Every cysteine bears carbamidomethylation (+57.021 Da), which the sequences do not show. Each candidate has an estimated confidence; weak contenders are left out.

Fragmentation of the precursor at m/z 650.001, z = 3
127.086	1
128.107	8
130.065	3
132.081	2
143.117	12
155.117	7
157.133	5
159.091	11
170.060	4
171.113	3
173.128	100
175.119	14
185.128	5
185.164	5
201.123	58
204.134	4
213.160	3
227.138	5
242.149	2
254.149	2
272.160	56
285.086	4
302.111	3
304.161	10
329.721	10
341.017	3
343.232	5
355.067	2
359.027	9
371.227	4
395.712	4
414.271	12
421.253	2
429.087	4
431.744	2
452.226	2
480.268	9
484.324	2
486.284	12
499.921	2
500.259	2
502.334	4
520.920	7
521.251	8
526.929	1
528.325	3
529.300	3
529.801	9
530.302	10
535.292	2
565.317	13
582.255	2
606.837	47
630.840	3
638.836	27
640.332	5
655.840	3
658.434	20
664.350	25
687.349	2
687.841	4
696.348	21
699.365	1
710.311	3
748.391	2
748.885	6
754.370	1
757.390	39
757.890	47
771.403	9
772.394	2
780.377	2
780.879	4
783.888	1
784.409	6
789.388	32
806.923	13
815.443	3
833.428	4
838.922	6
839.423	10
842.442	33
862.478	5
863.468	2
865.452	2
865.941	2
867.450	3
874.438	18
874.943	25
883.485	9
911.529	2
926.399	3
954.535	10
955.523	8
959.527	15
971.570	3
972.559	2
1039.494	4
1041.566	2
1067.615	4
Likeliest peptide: SIAVWDM(ox)ASPTDITLRR (very strong, 99%)
PTMs: oxidation on M7
Bond coverage: 10 of 16
Taxon: Homo sapiens
Observed mass: 1946.981 Da
Explained peaks: internal AV-CO at 143.117 | internal IA-CO at 157.133 | immonium W at 159.091 | internal AV at 171.113 | a2 at 173.128 | y1 at 175.119 | internal IA at 185.128 | b2 at 201.123 | b3-H2O at 254.149 | b3 at 272.160 | internal WD at 302.111 | y5(2+) at 329.721 | a4 at 343.232 | b4 at 371.227 | internal ITLR at 484.324 | y8(2+) at 486.284 | y4-NH3 at 528.325 | y9(2+) at 529.801 | y9(2+) 13C at 530.302 | y10(2+) at 565.317 | y11-CH4SO(2+) at 606.837 | y11(2+) at 638.836 | y5 at 658.434 | y12-CH4SO(2+) at 664.350 | y12-H2O(2+) at 687.349 | y12-NH3(2+) at 687.841 | y12(2+) at 696.348 | y13-CH4SO(2+) at 757.390 | y13-CH4SO(2+) 13C at 757.890 | y13-H2O(2+) at 780.377 | y13-NH3(2+) at 780.879 | y13(2+) at 789.388 | y14-CH4SO(2+) at 806.923 | y14(2+) at 838.922 | y14(2+) 13C at 839.423 | y15-CH4SO(2+) at 842.442 | y15(2+) at 874.438 | y15(2+) 13C at 874.943 | y8-NH3 at 954.535 | y9-NH3 at 1041.566

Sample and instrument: The specimen is from Homo sapiens. Proteins were cut into peptides with trypsin. The technique used to fragment the peptides was HCD.